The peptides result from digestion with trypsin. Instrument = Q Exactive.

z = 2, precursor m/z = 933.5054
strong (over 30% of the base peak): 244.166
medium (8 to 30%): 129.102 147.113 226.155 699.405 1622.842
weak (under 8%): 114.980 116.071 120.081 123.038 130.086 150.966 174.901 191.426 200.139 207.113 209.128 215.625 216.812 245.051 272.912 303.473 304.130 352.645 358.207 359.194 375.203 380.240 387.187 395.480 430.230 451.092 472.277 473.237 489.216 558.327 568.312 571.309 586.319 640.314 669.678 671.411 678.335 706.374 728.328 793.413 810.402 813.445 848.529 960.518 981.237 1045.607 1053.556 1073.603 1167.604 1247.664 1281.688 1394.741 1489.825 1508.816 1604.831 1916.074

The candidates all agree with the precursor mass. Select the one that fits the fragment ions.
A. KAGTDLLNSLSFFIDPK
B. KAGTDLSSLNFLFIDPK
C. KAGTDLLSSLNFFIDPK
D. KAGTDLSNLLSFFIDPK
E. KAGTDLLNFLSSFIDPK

Final answer: E, KAGTDLLNFLSSFIDPK. Count the b and y ions that match: 16 for A, 12 for B, 14 for C, 12 for D and 20 for E.

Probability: 99%
Peak annotations:
F immonium: 120.081
y1-H2O: 129.102
y1-NH3: 130.086
y1: 147.113
b2: 200.139
y2-H2O: 226.155
y2: 244.166
b4: 358.207
y3: 359.194
internal LNF: 375.203
internal GTDL: 387.187
y4: 472.277
b5: 473.237
a6: 558.327
b6-H2O: 568.312
b6: 586.319
a7: 671.411
b7: 699.405
y6: 706.374
y7: 793.413
b8: 813.445
b9: 960.518
a10: 1045.607
y9: 1053.556
b10: 1073.603
y10: 1167.604
b12: 1247.664
b13: 1394.741
b14-H2O: 1489.825
y13: 1508.816
b15-H2O: 1604.831
b15: 1622.842